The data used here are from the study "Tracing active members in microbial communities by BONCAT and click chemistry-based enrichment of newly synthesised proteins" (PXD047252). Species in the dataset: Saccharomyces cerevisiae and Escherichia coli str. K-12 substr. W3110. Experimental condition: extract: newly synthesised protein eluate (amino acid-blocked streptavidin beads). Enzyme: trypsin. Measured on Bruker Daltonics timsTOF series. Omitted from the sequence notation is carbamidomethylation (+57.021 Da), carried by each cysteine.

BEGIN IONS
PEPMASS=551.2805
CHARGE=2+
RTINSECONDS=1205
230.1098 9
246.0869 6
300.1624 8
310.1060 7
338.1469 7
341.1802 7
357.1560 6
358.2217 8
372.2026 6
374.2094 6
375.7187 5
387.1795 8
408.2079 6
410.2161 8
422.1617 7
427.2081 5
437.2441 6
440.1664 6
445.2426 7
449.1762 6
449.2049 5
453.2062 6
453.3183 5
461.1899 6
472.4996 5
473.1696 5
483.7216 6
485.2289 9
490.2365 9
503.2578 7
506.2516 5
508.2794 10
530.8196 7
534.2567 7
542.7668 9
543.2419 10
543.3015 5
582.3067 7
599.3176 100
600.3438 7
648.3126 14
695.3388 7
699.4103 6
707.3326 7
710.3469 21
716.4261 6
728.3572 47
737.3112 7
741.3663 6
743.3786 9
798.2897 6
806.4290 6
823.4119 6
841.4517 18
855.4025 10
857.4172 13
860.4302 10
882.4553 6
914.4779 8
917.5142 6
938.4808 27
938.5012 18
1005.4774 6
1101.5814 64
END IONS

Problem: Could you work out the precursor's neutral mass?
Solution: 1100.546 Da, found by subtracting 1.00728 from the m/z and multiplying the difference by 2.

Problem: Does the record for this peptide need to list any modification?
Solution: No, none.

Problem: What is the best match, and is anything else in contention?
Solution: YPLEPGSNPK (0.99)

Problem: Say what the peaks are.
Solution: y4 at 445.24 | y6 at 599.32 | y6++ at 300.16 | y7 at 728.36 | y8 at 841.45 | y9 at 938.50 | b3 at 374.21 | b4 at 503.26 | y3-NH3 at 341.18 | y7-H2O at 710.35 | parent-NH3++ at 542.77 | internal PLEP at 437.24

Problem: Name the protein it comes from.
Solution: Elongation factor G (fusA, P0A6N0, Escherichia coli), residues 523 to 532.

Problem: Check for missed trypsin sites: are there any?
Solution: None.

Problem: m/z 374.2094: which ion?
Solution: Assignment for m/z 374.2094: b3, i.e. the first 3 residues (YPL), charge 1+.